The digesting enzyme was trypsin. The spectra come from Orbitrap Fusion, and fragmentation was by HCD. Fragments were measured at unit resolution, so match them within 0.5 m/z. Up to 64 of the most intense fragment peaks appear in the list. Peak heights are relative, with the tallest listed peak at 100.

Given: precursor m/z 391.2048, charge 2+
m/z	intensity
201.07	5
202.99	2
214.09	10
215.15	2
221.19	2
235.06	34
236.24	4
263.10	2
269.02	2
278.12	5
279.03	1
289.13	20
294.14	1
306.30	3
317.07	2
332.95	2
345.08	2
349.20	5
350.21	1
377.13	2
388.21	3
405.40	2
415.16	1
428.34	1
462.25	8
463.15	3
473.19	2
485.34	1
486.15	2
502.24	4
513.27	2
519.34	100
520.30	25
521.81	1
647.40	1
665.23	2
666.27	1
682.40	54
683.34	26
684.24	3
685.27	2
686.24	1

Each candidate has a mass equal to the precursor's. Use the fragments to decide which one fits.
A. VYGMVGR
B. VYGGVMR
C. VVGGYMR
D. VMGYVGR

Answer: B
Counting the matched b and y ions gives 4 for A, 7 for B, 2 for C and 1 for D.

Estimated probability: 99%
Fragment matches: 235.06 a2, 289.13 y2-NH3, 306.30 y2, 349.20 a4, 377.13 b4, 388.21 y3-NH3, 405.40 y3, 462.25 y4, 463.15 y4 isotope, 502.24 y5-NH3, 519.34 y5, 520.30 y5 isotope, 682.40 y6, 683.34 y6 isotope